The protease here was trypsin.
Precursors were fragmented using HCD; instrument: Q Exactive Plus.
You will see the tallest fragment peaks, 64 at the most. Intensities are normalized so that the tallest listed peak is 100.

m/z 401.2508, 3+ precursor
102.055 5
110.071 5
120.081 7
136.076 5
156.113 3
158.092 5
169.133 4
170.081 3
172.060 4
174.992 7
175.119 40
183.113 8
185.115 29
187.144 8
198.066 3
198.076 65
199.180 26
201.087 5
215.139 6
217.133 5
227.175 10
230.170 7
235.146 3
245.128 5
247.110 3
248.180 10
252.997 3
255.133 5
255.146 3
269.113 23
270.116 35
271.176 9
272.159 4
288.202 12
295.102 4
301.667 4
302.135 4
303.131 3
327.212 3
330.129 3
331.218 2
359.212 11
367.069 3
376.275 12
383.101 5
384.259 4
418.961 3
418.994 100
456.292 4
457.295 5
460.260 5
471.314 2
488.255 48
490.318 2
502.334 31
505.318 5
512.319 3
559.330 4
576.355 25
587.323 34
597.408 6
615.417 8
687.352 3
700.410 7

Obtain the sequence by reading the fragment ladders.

Precursor m/z = 401.2508, charge = 3+, neutral mass = 1200.731 Da.

Beginning at water plus a proton (19.018), read the y ions from the C-terminus:
y1 175.119: +156.101 = R
y2 288.202: +113.083 = L/I
y4 502.334: +214.132 = a gap, perhaps L/I + T
y5 615.417: +113.083 = L/I
Mass difference, last y ion to MH+: 586.32 = an unassigned stretch

In the b series, reading runs from the N-terminus and begins at a proton (1.007):
b1 359.212: +358.205 = E with the terminal +229.16
b2 488.255: +129.043 = E
b3 587.323: +99.068 = V
b4 700.410: +113.087 = L/I

Partial sequence: (+229.16)-EEVL{214.132}LR. Each L may be isoleucine.

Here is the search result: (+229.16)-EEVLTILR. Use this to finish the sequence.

TI accounts for the 214.132 gap (calc. 214.132).
Peptide mass: 1200.728 Da (calculated).

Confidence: confident
Marked peaks:
488.26 b2
175.12 y1
587.32 b3
502.33 y4
288.20 y2
359.21 b1
271.18 y2-NH3
615.42 y5
230.17 cleaved tag
700.41 b4
597.41 y5-H2O
102.06 Imm-E
158.09 y1-NH3
460.26 a2
559.33 a3
384.26 y3-NH3
331.22 a1